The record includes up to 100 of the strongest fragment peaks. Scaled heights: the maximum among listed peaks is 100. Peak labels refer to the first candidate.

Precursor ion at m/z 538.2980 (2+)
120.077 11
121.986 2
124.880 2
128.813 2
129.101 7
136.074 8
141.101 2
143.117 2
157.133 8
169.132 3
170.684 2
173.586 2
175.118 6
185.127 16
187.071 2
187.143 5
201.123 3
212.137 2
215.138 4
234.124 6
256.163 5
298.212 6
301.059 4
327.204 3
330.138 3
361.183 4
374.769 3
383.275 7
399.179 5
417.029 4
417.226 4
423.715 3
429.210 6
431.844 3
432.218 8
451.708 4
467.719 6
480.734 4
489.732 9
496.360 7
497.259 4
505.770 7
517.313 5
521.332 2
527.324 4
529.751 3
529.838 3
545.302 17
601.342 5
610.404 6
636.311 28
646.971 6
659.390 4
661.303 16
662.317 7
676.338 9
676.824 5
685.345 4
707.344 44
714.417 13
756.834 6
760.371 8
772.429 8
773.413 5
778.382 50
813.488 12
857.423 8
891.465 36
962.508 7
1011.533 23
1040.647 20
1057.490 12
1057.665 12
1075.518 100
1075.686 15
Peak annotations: y1 +R = 175.118 | y5 = 636.311 | y6 +A = 707.344 | y7 +A = 778.382 | y8 +L = 891.465 | y9 +A = 962.508 | b2 +LA = 185.127 | b3 +L = 298.212 | b6 +AAS = 527.324 | y7-H2O = 760.371 | a2 = 157.133 | int ALA = 256.163 | int ALAA = 327.204
Proposed peptides:
1. LALAASWTSR: 0.99
Modifications: none; Precursor error: -0.7 ppm; Backbone bonds with an ion: 7 of 9; Neutral mass: 1074.581 Da; Cleavage: one end was not made by the enzyme; Stretches of unproven order: W7-S9

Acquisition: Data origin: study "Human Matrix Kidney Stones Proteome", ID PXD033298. Sample origin: Homo sapiens. Sample conditions: material: kidney matrix stone; clinical group: nephrolithiasis; extract: guanidine HCl/EDTA protein extract, tryptic digest. Digestion of the proteins employed trypsin. MS instrument: Orbitrap Fusion.